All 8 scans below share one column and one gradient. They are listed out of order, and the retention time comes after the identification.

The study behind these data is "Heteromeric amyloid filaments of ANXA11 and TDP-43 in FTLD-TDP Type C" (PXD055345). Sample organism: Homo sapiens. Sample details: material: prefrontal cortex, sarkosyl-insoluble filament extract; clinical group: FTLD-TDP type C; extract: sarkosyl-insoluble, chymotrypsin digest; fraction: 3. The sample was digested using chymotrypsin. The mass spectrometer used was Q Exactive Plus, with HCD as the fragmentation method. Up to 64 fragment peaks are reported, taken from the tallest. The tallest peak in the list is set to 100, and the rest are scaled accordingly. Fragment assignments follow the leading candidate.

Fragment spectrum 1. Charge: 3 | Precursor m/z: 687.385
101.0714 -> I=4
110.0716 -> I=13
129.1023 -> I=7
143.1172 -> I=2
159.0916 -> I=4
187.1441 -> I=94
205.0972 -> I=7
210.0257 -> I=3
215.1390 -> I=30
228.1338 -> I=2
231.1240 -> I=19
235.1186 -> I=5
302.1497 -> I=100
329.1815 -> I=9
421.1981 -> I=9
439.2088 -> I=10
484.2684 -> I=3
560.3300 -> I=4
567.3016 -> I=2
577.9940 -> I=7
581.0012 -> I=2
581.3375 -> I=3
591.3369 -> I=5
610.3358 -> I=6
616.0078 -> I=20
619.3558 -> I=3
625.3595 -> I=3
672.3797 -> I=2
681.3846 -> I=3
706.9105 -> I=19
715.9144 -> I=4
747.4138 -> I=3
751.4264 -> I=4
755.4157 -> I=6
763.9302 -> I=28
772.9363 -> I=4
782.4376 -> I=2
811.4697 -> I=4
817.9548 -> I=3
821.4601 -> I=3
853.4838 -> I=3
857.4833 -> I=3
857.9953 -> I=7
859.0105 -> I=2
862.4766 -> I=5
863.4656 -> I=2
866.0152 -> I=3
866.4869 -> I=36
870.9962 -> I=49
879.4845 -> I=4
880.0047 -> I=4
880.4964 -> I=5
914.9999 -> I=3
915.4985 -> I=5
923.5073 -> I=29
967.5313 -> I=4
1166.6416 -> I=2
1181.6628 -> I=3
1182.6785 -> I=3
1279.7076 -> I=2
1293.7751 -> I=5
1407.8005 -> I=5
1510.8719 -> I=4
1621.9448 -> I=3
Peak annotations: y1 +W 205.0972, y2 +P 302.1497, y3 +H 439.2088, y4 +K 567.3016, y6 +AL 751.4264, y7 +Q 879.4845, y13(2+) 782.4376, y14(2+) +A 817.9548, y15(2+) +P 866.4869, y15(3+) 577.9940, y16(2+) +N 923.5073, y16(3+) 616.0078, b2 +TI 215.1390, b3 +N 329.1815, b6 +PAK 625.3595, b11 1181.6628, b11(2+) 591.3369, b14(2+) +QAL 747.4138, b15 +K 1621.9448, b15(2+) 811.4697, b16(2+) +H 880.0047, y3-18 421.1981, y15-18(2+) 857.4833, y16-17(2+) 914.9999, b16-18(2+) 870.9962, a2 187.1441, parent-18(3+) 681.3846, internal IN 228.1338, internal HP 235.1186, imm Q 101.0714, imm H 110.0716, imm W 159.0916, y16-17(2+) 13C 915.4985
Candidates: {"TINPAKRITADQALKHPW": "99%"}
RT (min): 61.1

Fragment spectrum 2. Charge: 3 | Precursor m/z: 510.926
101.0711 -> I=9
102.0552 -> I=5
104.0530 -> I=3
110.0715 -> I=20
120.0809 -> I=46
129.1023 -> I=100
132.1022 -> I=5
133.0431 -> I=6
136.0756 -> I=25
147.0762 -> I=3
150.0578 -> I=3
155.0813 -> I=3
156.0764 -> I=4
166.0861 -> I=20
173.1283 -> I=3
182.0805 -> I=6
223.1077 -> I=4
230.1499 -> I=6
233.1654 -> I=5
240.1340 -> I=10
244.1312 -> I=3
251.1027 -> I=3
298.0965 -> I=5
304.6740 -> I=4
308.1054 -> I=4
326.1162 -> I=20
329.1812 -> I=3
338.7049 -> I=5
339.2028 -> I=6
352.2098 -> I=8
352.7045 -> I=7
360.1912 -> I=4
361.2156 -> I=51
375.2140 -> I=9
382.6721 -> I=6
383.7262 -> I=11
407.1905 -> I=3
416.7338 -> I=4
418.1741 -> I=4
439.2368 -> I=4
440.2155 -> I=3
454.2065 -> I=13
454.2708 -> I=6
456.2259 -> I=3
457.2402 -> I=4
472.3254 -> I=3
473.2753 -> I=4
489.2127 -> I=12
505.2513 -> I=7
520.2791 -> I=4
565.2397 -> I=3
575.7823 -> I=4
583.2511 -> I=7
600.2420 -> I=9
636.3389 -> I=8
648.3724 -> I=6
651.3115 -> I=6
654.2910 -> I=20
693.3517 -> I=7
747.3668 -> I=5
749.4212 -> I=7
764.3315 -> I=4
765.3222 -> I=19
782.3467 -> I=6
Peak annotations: y1 +F 166.0861, y2 +C[+57.0215] 326.1162, y3 +K 454.2065, y4 +E 583.2511, y5 +A 654.2910, y6 +Q 782.3467, y10(2+) 651.3115, b2 +TK 230.1499, b4 +KD 473.2753, b5 +Y 636.3389, b6 +L 749.4212, b6(2+) 375.2140, b7(2+) +Q 439.2368, y2-18 308.1054, y4-18 565.2397, y6-18 764.3315, y6-17 765.3222, y6-18(2+) 382.6721, parent-17(3+) 505.2513, internal AEK 329.1812, internal KDY 407.1905, internal EKC[+57.0215] 418.1741, internal QAEK 457.2402, internal AEKC[+57.0215] 489.2127, internal KDYL 520.2791, imm Q 101.0711, imm E 102.0552, imm F 120.0809, imm C(cam) 133.0431, imm Y 136.0756
Candidates: {"TKKDYLQAEKC[+57.0215]F": "99%"}
RT (min): 39.6

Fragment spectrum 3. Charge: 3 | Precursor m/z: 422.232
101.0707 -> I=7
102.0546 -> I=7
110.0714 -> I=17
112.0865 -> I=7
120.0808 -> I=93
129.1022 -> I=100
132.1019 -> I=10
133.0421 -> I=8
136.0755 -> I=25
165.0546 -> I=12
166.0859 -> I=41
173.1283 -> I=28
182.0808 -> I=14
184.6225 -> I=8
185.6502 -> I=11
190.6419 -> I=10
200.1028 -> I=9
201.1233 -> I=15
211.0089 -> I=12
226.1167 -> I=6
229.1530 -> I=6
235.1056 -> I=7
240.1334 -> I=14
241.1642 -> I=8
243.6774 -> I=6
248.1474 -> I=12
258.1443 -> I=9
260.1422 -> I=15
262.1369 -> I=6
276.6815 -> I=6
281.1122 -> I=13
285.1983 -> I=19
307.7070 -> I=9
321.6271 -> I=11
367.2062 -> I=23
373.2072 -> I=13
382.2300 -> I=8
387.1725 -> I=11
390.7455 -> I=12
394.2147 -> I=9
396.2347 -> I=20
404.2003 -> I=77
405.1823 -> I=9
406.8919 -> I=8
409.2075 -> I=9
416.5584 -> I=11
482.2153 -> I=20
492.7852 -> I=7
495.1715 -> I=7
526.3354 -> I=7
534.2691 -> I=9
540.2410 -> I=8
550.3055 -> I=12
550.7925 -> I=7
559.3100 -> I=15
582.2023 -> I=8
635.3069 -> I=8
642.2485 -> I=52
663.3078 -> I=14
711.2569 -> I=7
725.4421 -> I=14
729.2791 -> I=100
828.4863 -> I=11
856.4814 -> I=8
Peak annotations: y1 +F 166.0859, y2 +D 281.1122, y3 +K 409.2075, y4 +M 540.2410, b2 +RK 285.1983, b6 725.4421, b7 +M 856.4814, b8(2+) +K 492.7852, b9(2+) +D 550.3055, b3-18(2+) 190.6419, a7 828.4863, parent-17(3+) 416.5584, imm Q 101.0707, imm R-17 112.0865, imm F 120.0808
Candidates: {"RKLQAQMKDF": "99%"}
RT (min): 30.2

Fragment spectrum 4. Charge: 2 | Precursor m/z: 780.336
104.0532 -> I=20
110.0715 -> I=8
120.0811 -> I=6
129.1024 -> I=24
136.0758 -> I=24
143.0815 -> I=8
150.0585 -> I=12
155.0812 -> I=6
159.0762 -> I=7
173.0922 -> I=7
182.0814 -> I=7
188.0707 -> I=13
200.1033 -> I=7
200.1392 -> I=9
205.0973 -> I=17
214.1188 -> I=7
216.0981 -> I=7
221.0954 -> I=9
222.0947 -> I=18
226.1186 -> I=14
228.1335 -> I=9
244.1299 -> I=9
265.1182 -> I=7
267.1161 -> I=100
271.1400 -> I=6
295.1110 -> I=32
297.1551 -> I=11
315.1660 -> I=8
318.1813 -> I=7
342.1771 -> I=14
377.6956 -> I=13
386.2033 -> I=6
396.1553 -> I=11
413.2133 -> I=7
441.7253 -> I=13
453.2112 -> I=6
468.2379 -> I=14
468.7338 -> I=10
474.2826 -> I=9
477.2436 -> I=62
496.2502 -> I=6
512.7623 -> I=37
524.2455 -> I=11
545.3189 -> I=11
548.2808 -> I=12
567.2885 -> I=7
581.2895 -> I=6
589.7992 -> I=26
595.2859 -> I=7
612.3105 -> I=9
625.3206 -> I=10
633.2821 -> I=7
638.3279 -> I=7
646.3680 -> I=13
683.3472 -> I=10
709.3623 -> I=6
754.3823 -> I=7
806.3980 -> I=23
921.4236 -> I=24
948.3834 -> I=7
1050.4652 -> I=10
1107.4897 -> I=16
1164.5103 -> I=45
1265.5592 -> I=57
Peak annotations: y1 +W 205.0973, y2 +I 318.1813, y3 +R 474.2826, y4 +A 545.3189, y5 +T 646.3680, y6 +C[+57.0215] 806.3980, y7 +D 921.4236, y8 +E 1050.4652, y9 +G 1107.4897, y10 +G 1164.5103, y11 +T 1265.5592, y11(2+) 633.2821, b2 +MY 295.1110, b3 +T 396.1553, a2 267.1161, internal TA-18 155.0812, internal TG 159.0762, internal TA 173.0922, internal TGG 216.0981, internal YT 265.1182, imm M 104.0532, imm Y 136.0758
Candidates: {"MYTGGEDC[+57.0215]TARIW": "99%"}
RT (min): 71.1

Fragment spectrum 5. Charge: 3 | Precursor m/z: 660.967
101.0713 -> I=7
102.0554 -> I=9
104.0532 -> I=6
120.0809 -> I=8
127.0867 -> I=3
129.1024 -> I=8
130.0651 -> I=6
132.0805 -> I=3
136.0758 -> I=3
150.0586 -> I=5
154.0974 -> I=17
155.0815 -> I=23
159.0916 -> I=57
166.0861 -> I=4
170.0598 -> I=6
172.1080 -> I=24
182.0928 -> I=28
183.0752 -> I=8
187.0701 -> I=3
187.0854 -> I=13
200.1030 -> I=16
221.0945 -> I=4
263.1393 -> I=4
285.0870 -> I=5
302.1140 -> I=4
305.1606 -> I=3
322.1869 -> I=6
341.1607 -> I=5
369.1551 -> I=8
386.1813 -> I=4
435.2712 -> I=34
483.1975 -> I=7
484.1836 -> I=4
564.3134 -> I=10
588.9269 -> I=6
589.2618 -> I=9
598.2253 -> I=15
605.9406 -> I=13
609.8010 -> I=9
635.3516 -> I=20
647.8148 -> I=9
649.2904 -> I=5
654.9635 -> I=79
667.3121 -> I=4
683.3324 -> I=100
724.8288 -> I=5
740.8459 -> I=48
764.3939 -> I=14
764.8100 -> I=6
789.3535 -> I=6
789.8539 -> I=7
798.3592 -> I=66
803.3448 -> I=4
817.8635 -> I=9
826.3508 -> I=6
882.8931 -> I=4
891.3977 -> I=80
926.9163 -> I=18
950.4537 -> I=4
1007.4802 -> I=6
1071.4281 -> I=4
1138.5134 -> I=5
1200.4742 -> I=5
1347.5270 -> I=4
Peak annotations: y1 +F 166.0861, y2 +R 322.1869, y3 +I 435.2712, y4 +E 564.3134, y5 +A 635.3516, y6 +E 764.3939, y8 +GE 950.4537, y9 +G 1007.4802, y10 +M 1138.5134, y11(2+) +R 647.8148, y12(2+) +A 683.3324, y13(2+) +D 740.8459, y14(2+) +D 798.3592, y15(2+) +W 891.3977, y16(2+) +A 926.9163, b2 +QA 200.1030, b3 +W 386.1813, y2-17 305.1606, y14-18(2+) 789.3535, y15-17(2+) 882.8931, b2-18 182.0928, b2-17 183.0752, b3-17 369.1551, b4-18 483.1975, b4-17 484.1836, b5-18 598.2253, b7-17 826.3508, b10-17 1071.4281, b11-17 1200.4742, b14-18(2+) 764.8100, a1 101.0713, a2 172.1080, parent-18(3+) 654.9635, internal DA 187.0701, internal WD 302.1140, imm E 102.0554, imm M 104.0532, imm F 120.0809, imm W 159.0916, y14-18(2+) 13C 789.8539
Candidates: {"QAWDDARMGGEEAEIRF": "99%"}
RT (min): 86.0

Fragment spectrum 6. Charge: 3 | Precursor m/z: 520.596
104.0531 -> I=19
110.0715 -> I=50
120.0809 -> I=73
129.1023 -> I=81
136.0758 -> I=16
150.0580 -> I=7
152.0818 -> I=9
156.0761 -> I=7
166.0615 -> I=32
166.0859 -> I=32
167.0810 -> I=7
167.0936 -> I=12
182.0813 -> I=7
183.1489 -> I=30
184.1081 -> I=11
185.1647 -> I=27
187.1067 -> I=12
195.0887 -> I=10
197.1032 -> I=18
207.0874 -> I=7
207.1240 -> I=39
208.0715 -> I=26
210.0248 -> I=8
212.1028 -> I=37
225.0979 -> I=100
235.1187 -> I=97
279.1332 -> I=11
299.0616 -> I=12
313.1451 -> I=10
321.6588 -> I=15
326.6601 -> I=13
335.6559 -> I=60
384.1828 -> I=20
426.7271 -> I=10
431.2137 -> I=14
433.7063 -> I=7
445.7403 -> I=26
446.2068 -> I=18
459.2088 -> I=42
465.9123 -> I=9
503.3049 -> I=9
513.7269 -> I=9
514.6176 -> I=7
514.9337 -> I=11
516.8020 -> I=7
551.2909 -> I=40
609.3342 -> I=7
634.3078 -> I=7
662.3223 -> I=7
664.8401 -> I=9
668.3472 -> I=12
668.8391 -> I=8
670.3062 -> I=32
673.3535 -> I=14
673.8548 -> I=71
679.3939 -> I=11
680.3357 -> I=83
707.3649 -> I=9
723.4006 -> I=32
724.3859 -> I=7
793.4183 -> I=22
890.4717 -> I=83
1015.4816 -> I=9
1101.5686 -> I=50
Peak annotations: y1 +Y 182.0813, y4 +VRN 551.2909, y5 +E 680.3357, y6 +I 793.4183, y7 +P 890.4717, y7(2+) 445.7403, y9 +PN 1101.5686, y11(2+) +PH 668.3472, b2 +SH 225.0979, b4 +PH 459.2088, b6 +PN 670.3062, b6(2+) 335.6559, b7(2+) +P 384.1828, y5-18 662.3223, b2-18 207.0874, a2 197.1032, a4 431.2137, internal PN-28 184.1081, internal HP-28 207.1240, internal PN 212.1028, internal HP 235.1187, imm H 110.0715, imm Y 136.0758
Candidates: {"SHPHPNPIEVRNY": "99%"}
RT (min): 33.6

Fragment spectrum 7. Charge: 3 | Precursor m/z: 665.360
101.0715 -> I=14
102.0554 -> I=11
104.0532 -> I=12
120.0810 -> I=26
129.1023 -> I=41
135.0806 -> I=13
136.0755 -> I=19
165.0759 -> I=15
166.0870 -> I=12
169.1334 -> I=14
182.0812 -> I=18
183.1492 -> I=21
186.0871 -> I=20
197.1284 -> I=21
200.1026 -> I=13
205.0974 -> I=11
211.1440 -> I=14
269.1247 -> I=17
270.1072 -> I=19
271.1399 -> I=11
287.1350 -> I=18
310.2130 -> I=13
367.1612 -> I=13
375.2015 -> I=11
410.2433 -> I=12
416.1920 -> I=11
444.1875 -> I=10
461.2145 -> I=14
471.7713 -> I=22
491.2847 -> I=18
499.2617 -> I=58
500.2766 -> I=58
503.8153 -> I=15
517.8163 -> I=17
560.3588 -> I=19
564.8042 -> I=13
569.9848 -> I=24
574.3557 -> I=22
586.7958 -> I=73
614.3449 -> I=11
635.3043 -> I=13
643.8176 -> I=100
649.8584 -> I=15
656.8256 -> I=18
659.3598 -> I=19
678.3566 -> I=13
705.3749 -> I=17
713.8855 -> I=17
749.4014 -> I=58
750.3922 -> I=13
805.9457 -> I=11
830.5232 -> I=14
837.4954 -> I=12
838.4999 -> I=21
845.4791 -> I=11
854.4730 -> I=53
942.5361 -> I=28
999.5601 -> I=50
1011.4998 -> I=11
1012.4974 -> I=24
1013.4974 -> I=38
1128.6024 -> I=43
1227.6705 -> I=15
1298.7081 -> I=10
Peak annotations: y7 845.4791, y8 +P 942.5361, y8(2+) 471.7713, y9 +G 999.5601, y10 +E 1128.6024, y10(2+) 564.8042, y11 +V 1227.6705, y12 +A 1298.7081, y12(2+) 649.8584, y13(2+) +Q 713.8855, y14(2+) +A 749.4014, y15(2+) +L 805.9457, y16(2+) +P 854.4730, y16(3+) 569.9848, b2 +QG 186.0871, b3 +T 287.1350, y13-17(2+) 705.3749, b3-18 269.1247, b3-17 270.1072, b4-17 367.1612, b7-18 678.3566, a1 101.0715, parent-18(3+) 659.3598, internal PL-28 183.1492, internal AQ 200.1026, internal PL 211.1440, internal AQA 271.1399, internal ENVR 499.2617, imm E 102.0554
Candidates: {"QGTPLAQAVEGPSENVRKL": "99%"}
RT (min): 71.3

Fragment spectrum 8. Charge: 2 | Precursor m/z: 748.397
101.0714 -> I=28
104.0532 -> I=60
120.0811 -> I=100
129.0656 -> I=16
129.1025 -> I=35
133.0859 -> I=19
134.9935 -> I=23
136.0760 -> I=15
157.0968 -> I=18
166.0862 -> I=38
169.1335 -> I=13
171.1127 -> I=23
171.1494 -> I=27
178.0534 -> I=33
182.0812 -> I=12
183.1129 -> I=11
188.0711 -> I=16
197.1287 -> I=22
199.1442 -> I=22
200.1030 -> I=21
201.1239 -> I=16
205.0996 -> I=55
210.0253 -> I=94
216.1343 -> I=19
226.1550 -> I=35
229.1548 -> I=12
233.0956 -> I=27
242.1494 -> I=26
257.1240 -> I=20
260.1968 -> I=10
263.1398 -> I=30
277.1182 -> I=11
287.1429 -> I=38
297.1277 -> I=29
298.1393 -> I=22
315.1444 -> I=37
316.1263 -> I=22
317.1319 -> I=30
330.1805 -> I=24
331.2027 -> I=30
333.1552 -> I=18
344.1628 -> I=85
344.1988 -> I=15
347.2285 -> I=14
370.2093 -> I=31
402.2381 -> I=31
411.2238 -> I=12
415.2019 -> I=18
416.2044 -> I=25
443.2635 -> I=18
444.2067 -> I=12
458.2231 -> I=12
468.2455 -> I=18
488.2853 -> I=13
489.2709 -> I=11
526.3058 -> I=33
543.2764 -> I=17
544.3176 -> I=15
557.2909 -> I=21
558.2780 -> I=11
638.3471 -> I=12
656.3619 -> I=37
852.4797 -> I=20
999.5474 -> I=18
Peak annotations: y1 +F 166.0862, y2 +M 297.1277, b2 +VV 199.1442, b5 +TDQ 543.2764, b6 +I 656.3619, b8 +PV 852.4797, b9 +F 999.5474, b6-18 638.3471, a2 171.1494, internal PVF 344.1988, internal PVFV 443.2635, internal VTDQ 444.2067, internal TDQI 458.2231, imm Q 101.0714, imm M 104.0532, imm F 120.0811
Candidates: {"VVTDQIPVFVTMF": "99%"}
RT (min): 98.8